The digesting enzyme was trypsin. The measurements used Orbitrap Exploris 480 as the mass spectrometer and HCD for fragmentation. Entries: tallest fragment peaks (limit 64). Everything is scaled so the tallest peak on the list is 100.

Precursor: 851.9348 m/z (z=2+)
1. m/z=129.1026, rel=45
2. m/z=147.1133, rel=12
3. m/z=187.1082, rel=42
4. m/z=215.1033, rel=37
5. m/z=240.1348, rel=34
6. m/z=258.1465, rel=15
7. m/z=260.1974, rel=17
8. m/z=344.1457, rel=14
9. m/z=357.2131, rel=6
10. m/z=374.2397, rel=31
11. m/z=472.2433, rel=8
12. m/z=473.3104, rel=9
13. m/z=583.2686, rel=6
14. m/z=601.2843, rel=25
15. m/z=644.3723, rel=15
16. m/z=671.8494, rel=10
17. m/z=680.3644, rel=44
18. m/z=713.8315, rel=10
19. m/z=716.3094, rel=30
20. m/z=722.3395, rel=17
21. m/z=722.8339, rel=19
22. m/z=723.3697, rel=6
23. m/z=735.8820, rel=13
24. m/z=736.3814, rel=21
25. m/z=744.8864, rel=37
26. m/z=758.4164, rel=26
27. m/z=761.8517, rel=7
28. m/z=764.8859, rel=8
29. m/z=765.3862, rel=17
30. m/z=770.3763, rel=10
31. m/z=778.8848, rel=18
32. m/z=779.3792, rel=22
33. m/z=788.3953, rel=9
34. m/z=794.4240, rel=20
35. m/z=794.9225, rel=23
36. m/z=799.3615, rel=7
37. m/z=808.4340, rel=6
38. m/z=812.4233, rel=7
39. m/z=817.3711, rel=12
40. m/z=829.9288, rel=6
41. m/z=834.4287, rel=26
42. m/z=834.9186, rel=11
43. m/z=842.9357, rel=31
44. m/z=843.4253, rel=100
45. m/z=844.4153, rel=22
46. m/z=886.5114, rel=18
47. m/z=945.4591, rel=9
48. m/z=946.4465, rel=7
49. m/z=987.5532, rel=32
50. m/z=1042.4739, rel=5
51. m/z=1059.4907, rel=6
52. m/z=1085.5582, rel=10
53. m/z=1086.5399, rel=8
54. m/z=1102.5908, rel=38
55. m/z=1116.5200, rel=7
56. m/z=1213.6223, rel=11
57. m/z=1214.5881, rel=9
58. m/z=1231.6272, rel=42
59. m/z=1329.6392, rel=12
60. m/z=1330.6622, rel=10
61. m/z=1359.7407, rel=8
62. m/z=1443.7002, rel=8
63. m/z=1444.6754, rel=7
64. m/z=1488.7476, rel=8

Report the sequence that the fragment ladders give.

Precursor m/z 851.9348 at 2+ works out to 1701.855 Da neutral mass.

y series from the C-terminal end, starting value H2O + H+ (19.018):
y1 147.1133: +128.0955 = K
y2 260.1974: +113.0841 = L/I
y3 374.2397: +114.0423 = N
y4 473.3104: +99.0707 = V
y6 644.3723: +171.0619 = tentatively G + N, order unknown
y7 758.4164: +114.0441 = N
y8 886.5114: +128.0950 = K
y9 987.5532: +101.0418 = T
y10 1102.5908: +115.0376 = D
y11 1231.6272: +129.0364 = E
y12 1359.7407: +128.1135 = K
Difference between MH+ and the last y ion: 343.12 = residues not identified by this step

The b ladder begins at 1.007 (a proton) and is read from the N-terminus:
b2 215.1033: +214.0960 = tentatively D + V, order unknown
b3 344.1457: +129.0424 = E
b4 472.2433: +128.0976 = K
b5 601.2843: +129.0410 = E
b6 716.3094: +115.0251 = D
b7 817.3711: +101.0617 = T
b8 945.4591: +128.0880 = K
b9 1059.4907: +114.0316 = N
b10 1116.5200: +57.0293 = G
b12 1329.6392: +213.1192 = tentatively G + R, or N + V, order unknown
The whole peptide (MH+ - H2O) lies 355.21 above the last b ion, matching residues not identified by this step

Given the precursor mass, the b ion at 1116.5200 and the y ion at 473.3104 break bonds that are 114.04 apart: N

Partial sequence: <214.0960>EKEDTKNGNVNLK. I and L are not distinguished.

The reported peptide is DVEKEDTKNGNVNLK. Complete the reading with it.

The gap of 214.0960 is DV, calculated 214.095.
Total: 1701.853 Da calculated, 1701.855 Da from the precursor.

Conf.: firm
Marked peaks: 129.1026 -> y1-18, 147.1133 -> y1, 187.1082 -> a2, 215.1033 -> b2, 240.1348 -> internal EK-18, 258.1465 -> internal EK, 260.1974 -> y2, 344.1457 -> b3, 357.2131 -> y3-17, 374.2397 -> y3, 472.2433 -> b4, 473.3104 -> y4, 583.2686 -> b5-18, 601.2843 -> b5, 644.3723 -> y6, 671.8494 -> y12-17^2, 680.3644 -> y12^2, 713.8315 -> b13-17^2, 716.3094 -> b6, 722.3395 -> b13^2, 735.8820 -> y13-18^2, 736.3814 -> y13-17^2, 744.8864 -> y13^2, 758.4164 -> y7, 770.3763 -> b14-17^2, 778.8848 -> b14^2, 794.4240 -> y14^2, 794.9225 -> y14^2 iso1, 799.3615 -> b7-18, 817.3711 -> b7, 842.9357 -> precursor-18^2, 843.4253 -> precursor-17^2, 886.5114 -> y8, 945.4591 -> b8, 987.5532 -> y9, 1042.4739 -> b9-17, 1059.4907 -> b9, 1085.5582 -> y10-17, 1102.5908 -> y10, 1116.5200 -> b10, 1213.6223 -> y11-18, 1214.5881 -> y11-17, 1231.6272 -> y11, 1329.6392 -> b12, 1359.7407 -> y12, 1488.7476 -> y13